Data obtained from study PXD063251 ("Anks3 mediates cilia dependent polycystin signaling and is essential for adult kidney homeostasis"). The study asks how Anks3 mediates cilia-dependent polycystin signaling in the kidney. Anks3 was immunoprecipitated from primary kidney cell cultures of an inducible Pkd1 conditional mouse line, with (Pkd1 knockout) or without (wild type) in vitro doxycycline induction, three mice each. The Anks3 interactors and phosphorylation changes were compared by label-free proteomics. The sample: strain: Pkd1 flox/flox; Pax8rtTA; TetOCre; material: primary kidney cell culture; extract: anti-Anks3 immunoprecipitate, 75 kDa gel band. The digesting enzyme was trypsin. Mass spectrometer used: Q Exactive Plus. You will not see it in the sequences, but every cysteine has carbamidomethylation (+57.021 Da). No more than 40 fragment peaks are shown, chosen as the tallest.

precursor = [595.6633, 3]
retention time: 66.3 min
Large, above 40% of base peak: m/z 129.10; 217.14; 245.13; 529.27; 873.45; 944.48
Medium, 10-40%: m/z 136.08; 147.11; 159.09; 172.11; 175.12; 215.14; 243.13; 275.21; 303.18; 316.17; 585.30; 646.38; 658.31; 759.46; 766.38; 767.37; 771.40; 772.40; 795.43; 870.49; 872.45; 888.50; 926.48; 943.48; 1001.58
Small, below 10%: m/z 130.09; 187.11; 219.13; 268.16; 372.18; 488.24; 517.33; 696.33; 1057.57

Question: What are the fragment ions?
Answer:
  147.11 y1 +K
  275.21 y2 +K
  517.33 y4 +EL
  646.38 y5 +E
  759.46 y6 +L
  888.50 y7 +E
  1001.58 y8 +L
  129.10 y1-H2O
  130.09 y1-NH3
  870.49 y7-H2O
  696.33 b6-NH3
  766.38 b7-H2O
  767.37 b7-NH3

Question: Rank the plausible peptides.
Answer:
1. QKQQEAALELEELKK: 99%
Likely interfering peptide: MLATLEPEQR, charge 2, m/z 594.31; its peaks: y1 175.12, b2 245.13, y2 303.18, b3 316.17, y4 529.27, y5 658.31, y6 771.40, y7 872.45, y8 943.48